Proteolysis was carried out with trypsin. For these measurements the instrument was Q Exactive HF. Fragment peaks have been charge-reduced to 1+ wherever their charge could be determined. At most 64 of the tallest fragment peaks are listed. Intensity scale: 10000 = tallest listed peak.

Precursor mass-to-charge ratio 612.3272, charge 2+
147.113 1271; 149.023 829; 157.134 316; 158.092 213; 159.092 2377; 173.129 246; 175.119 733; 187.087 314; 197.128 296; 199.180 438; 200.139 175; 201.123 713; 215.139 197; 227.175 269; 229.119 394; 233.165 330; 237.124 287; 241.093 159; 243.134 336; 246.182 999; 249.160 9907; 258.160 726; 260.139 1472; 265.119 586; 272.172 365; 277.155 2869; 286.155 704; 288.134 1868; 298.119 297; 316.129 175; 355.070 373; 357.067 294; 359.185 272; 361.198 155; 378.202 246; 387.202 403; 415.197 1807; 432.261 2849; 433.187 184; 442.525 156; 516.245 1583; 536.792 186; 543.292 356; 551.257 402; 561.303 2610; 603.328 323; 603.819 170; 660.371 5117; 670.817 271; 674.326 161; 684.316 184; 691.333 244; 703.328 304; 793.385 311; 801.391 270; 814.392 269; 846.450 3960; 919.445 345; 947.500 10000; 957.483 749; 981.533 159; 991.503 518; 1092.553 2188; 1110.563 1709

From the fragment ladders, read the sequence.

The precursor's neutral mass is 1222.640 Da, given m/z 612.3272 and charge 2+.

y ladder, starting at 19.018 for water plus a proton, read from the C-terminus:
y1 147.113: +128.095 = K
y2 246.182: +99.069 = V
y3 432.261: +186.079 = W
y4 561.303: +129.042 = E
y5 660.371: +99.068 = V
y6 846.450: +186.079 = W
y7 947.500: +101.050 = T
y8 1110.563: +163.063 = Y
The gap from the last y ion to the whole peptide (MH+) is 113.08, which corresponds to L/I

Reading from the N-terminal end, the b series starts at a proton (1.007):
b2 277.155: +276.148 = possibly L/I + Y (order not shown)
b3 378.202: +101.047 = T

The spectrum matches LYTWVEWVK, whose calculated mass is 1222.639 Da. Note that the steps do not separate L from I.

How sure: 99%
Fragment ions: y7 (947.50), a2 (249.16), y5 (660.37), y6 (846.45), b2 (277.16), y3 (432.26), y4 (561.30), immonium W (159.09), y8-H2O (1092.55), internal TW (288.13), internal WVE (415.20), y8 (1110.56), internal TWVE (516.25), internal TW-CO (260.14), y1 (147.11), y2 (246.18), internal WV-CO (258.16), internal VE-CO (201.12), internal WV (286.16), internal YT (265.12), internal TWV (387.20), internal VE (229.12), y4-H2O (543.29), precursor-H2O²⁺ (603.33), internal EW-H2O (298.12), internal YT-CO (237.12), b3 (378.20), internal EW (316.13), precursor-NH3²⁺ (603.82)